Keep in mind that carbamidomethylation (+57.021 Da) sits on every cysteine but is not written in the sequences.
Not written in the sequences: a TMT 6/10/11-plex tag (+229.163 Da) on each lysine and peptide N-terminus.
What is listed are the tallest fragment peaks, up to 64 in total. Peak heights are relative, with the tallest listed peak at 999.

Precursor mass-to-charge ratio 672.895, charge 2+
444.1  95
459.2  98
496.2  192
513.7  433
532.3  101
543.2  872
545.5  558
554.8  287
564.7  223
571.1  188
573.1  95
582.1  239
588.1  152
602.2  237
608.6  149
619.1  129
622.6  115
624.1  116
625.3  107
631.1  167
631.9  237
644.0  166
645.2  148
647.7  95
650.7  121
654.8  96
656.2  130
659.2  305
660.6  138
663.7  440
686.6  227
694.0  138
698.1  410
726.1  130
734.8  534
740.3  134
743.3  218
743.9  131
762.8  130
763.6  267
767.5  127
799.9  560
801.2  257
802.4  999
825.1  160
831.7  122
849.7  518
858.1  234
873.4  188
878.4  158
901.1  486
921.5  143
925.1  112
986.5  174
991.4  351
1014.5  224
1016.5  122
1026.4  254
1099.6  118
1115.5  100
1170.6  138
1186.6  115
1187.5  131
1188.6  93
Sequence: TLGWDALLAR
Est. probability: 99%
Modifications: only the fixed ones | Theoretical neutral mass: 1343.7764 Da | Explained intensity: 26%
Peak identities: {"444.1": "b2", "543.2": "y5", "663.7": "precursor-H2O++", "802.4": "b5", "873.4": "b6", "901.1": "y8", "986.5": "b7", "1014.5": "y9", "1099.6": "b8", "1170.6": "b9"}

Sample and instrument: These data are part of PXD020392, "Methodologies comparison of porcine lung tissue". The sample derives from Sus scrofa domesticus. Conditions of this sample: material: lung tissue; tmt mix: control and hydrogen sulfide inhalation lung samples; fraction: fraction 4. Protease for the digest: trypsin. Precursors were fragmented using CID; instrument: Orbitrap Fusion Lumos. Fragment masses are of low resolution, good to about 0.5 m/z.